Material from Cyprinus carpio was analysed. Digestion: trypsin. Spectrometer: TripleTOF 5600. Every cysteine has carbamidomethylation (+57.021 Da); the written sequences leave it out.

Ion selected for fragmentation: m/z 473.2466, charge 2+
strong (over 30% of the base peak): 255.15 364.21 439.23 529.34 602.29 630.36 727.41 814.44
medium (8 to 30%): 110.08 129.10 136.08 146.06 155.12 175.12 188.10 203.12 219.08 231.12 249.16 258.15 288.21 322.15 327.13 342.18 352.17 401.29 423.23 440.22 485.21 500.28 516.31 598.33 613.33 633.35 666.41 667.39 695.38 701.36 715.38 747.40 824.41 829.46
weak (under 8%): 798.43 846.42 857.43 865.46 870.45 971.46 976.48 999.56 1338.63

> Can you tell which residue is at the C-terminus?
Arginine, i.e. R.

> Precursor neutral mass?
A neutral mass of 944.479 Da follows from (m/z − 1.00728) × 2.

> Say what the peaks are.
y(6) at 727.41, y(5) at 630.36, y(6)++ at 364.21, y(7) at 814.44, y(3) at 401.29, y(4) at 516.31, b(2) at 219.08, internal PNDI at 440.22, y(5)-NH3 at 613.33, y(2) at 288.21, y(1) at 175.12

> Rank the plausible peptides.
{"MSPNDILR": 0.99}
Probably co-isolated: VMLYPSHV/2 at m/z 473.25, with b(2) at 231.12, y(2) at 255.15, y(3) at 342.18, y(4) at 439.23, y(5) at 602.29, y(6) at 715.38, y(7) at 846.42